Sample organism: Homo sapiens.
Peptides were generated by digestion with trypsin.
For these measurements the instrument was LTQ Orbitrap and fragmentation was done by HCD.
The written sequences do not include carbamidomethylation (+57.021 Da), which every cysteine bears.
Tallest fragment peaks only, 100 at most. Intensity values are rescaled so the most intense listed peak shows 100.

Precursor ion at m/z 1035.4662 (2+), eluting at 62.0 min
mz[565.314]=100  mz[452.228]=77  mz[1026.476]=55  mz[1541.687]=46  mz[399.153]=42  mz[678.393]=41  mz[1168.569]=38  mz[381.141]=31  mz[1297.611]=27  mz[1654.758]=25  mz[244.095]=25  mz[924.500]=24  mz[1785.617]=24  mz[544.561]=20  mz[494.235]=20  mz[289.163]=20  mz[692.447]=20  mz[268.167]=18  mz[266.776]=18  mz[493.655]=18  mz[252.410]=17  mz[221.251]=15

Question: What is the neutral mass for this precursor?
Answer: 2068.918 Da. Working: subtract the proton mass 1.00728 from the m/z, then multiply by 2.

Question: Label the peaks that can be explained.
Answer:
244.095,b2
289.163,y2
399.153,b4-NH3
452.228,y3
565.314,y4
678.393,y5
924.500,y7
1026.476,p-H2O^2+
1168.569,y9
1297.611,y10
1541.687,y12
1654.758,y13

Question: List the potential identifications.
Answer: QDATLDEEEDM(+15.99)VIIYNR [99%]

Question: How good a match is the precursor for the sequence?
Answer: Error -3.9 ppm vs. calculated m/z 1035.4702.